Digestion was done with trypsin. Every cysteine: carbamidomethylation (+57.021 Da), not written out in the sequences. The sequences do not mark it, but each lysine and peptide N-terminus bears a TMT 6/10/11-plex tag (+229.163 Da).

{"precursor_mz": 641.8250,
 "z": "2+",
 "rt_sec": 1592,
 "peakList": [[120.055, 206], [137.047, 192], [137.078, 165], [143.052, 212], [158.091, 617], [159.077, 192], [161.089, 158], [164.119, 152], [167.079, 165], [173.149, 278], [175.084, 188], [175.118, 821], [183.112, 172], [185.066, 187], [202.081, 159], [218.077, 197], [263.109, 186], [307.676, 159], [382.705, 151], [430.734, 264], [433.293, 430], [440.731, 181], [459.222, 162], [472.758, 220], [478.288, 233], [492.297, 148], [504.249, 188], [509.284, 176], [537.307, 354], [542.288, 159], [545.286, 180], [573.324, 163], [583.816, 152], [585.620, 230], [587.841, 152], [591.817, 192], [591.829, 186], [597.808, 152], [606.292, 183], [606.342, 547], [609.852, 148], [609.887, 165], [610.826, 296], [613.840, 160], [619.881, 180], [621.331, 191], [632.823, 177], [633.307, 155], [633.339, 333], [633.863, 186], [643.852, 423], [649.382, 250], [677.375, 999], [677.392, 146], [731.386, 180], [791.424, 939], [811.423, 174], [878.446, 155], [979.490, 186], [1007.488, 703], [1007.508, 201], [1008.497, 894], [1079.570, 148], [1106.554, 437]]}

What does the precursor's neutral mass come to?
Mass (neutral) 1281.635 Da, computed as (m/z − 1.00728) × 2.

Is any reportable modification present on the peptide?
No, nothing to report.

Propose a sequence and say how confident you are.
FTQANSEVSA
Conf.: 99%

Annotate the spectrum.
ion	m/z
b2 +FT	478.288
b3 +Q	606.342
b4 +A	677.375
b5 +N	791.424
b6 +S	878.446
b7 +E	1007.508
b8 +V	1106.554
y2-H2O	159.077
a4	649.382
p-H2O 2+	632.823
p-NH3 2+	633.307

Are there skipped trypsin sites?
The peptide contains none.